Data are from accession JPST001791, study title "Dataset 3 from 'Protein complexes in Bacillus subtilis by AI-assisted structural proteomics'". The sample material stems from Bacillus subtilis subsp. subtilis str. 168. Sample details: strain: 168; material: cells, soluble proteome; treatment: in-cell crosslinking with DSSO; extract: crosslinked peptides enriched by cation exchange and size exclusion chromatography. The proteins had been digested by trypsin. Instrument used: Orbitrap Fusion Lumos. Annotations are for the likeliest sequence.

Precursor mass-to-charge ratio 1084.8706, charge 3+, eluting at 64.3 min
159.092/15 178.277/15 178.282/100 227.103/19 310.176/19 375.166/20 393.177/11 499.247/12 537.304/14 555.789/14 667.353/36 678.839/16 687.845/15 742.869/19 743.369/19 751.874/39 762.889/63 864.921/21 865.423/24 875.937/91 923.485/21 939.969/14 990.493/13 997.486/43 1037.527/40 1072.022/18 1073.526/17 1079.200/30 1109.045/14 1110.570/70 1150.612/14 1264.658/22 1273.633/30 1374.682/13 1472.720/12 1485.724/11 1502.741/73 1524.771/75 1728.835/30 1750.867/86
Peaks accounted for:
ion	m/z
y2	310.176
y4	537.304
y8	923.485
y9	1037.527
y10	1150.612
y11	1264.658
y13	1524.771
y13(2+)	762.889
y15	1750.867
y15(2+)	875.937
y16(2+)	939.969
y17(2+)	990.493
y18(2+)	1072.022
b6	667.353
b9	997.486
b9(2+)	499.247
b10	1110.570
b10(2+)	555.789
b11	1273.633
b12	1374.682
b12(2+)	687.845
b13	1502.741
b13(2+)	751.874
b15	1728.835
b15(2+)	864.921
b12-H2O(2+)	678.839
b13-NH3	1485.724
b13-H2O(2+)	742.869
p-NH3(3+)	1079.200
PE internal	227.103
PYN internal	375.166
YTQ internal	393.177
W immonium	159.092
b13-H2O(2+) isotope	743.369
b15(2+) isotope	865.423
ID: QRGPIDGSWIYTQPEPYNINGETVQVYK (probable)
Formula: C147H218N38O46; Bond coverage: 13 of 27; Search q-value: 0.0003; Measured neutral mass: 3251.590 Da